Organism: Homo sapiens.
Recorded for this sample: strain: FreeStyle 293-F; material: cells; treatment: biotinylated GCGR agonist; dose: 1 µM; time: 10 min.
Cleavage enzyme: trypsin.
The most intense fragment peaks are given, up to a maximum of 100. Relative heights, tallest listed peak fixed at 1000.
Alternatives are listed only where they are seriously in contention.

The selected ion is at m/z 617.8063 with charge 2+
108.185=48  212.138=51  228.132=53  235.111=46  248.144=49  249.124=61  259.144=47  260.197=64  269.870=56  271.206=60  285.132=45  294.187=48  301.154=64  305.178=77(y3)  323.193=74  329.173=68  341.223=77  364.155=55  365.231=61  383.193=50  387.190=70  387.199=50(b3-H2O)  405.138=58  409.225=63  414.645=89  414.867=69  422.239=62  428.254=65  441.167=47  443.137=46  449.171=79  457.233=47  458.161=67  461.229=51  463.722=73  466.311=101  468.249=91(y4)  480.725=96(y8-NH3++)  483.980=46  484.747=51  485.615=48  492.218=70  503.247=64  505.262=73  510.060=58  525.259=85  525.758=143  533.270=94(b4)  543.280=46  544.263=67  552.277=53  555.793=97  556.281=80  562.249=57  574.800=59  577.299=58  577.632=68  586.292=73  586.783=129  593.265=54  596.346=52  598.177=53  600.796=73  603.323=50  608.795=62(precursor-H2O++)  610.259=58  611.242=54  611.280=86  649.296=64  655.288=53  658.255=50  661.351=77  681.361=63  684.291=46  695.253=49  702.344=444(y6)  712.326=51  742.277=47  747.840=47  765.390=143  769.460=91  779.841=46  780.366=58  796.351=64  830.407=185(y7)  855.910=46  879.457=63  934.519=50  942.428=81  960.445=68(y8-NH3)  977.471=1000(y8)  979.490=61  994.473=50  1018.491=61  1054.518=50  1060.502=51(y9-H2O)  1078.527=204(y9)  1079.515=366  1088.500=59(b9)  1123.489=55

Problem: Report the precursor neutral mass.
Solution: That works out to 1233.598 Da: (m/z − 1.00728) × 2.

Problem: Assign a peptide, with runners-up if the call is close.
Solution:
- (cam)-VTFQFSYGTK: 0.85

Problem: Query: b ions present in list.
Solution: b4 and b9.